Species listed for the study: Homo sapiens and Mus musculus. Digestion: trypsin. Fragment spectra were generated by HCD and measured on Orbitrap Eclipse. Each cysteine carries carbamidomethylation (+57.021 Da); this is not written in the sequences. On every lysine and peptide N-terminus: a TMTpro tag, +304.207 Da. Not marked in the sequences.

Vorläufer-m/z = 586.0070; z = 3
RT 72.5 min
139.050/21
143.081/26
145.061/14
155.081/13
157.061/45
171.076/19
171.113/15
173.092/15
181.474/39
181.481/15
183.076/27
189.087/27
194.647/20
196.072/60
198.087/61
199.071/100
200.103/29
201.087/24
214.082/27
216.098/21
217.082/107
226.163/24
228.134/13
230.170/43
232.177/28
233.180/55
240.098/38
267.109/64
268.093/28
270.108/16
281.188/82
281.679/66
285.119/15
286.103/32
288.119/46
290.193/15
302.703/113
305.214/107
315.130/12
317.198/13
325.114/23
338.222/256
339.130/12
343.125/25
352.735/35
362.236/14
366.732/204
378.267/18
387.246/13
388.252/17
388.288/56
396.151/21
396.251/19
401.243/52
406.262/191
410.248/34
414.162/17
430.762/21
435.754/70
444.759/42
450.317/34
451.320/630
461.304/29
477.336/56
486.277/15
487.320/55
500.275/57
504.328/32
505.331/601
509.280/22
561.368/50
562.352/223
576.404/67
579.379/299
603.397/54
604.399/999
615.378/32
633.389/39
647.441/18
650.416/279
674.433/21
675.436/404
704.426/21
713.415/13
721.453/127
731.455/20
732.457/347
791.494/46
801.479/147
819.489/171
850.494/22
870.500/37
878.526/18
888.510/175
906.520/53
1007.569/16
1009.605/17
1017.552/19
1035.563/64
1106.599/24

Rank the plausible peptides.
TVVAGSSEAAQK, probability 99%

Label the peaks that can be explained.
internal AA at 143.081 | internal GS at 145.061 | internal VA at 171.113 | internal EA-CO at 173.092 | internal EA-H2O at 183.076 | internal SE-CO at 189.087 | internal AGS-H2O at 198.087 | internal SE-H2O at 199.071 | internal AQ at 200.103 | internal EA at 201.087 | internal AGS at 216.098 | internal SE at 217.082 | y1++ at 226.163 | internal VAG at 228.134 | internal SEA-H2O at 270.108 | y2-NH3++ at 281.679 | internal SEA at 288.119 | y2++ at 290.193 | tag ion at 305.214 | y3-NH3++ at 317.198 | a1 at 378.267 | b1 at 406.262 | y1 at 451.320 | a2 at 477.336 | b2-H2O at 487.320 | b2 at 505.331 | y2-H2O at 561.368 | y2-NH3 at 562.352 | a3 at 576.404 | y2 at 579.379 | b3 at 604.399 | y3-NH3 at 633.389 | a4 at 647.441 | y3 at 650.416 | b4 at 675.436 | y4-NH3 at 704.426 | y4 at 721.453 | b5 at 732.457 | a6 at 791.494 | b6-H2O at 801.479 | b6 at 819.489 | y5 at 850.494 | a7 at 878.526 | b7-H2O at 888.510 | b7 at 906.520 | a8 at 1007.569 | b8-H2O at 1017.552 | b8 at 1035.563 | b9 at 1106.599